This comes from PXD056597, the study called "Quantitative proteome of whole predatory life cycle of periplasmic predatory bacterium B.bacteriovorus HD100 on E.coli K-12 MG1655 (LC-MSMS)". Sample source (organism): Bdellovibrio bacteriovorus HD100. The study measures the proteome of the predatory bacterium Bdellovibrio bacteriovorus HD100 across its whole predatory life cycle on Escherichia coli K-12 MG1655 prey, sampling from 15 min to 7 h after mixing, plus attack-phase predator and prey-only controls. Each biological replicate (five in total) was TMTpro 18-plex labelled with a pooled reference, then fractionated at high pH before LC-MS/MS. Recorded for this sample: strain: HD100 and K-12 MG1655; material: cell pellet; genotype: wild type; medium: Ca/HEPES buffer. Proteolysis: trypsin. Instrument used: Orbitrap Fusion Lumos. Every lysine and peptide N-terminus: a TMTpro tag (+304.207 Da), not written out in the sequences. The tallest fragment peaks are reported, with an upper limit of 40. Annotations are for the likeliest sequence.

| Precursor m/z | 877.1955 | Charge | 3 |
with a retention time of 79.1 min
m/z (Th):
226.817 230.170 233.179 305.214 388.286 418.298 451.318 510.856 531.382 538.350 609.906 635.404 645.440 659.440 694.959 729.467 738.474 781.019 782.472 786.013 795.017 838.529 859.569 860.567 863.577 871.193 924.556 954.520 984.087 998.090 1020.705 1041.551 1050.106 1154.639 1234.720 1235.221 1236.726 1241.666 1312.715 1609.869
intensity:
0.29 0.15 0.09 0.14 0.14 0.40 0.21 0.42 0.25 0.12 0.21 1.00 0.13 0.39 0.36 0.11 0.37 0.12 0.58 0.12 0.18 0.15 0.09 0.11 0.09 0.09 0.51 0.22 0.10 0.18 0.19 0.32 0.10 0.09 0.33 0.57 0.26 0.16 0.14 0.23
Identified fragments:
305.214	cleaved tag
418.298	b1
451.318	y1
510.856	b4(2+)
531.382	b2
538.350	y2
609.906	b6(2+)
635.404	y3
659.440	b7(2+)
694.959	b8(2+)
729.467	b9-H2O(2+)
738.474	b9(2+)
782.472	y4
786.013	b10-H2O(2+)
795.017	b10(2+)
838.529	b11(2+)
871.193	prec-H2O(3+)
924.556	b13(2+)
954.520	y6
998.090	b14(2+)
1020.705	b4
1041.551	y7
1050.106	y15(2+)
1154.639	y8
1241.666	y9
1312.715	y10
1609.869	y13
Interpretation: LIGKPTVASLSGDFPSK
P(correct): 0.99
Mods: only the fixed ones | Calculated monoisotopic mass: 2628.5672 Da | Precursor error: -1.0 ppm | Explained intensity: 74% | Backbone bonds with an ion: 13 of 16 | Neutral mass: 2628.565 Da | Order not shown by the fragments: G3-K4, P5-T6, G12-D13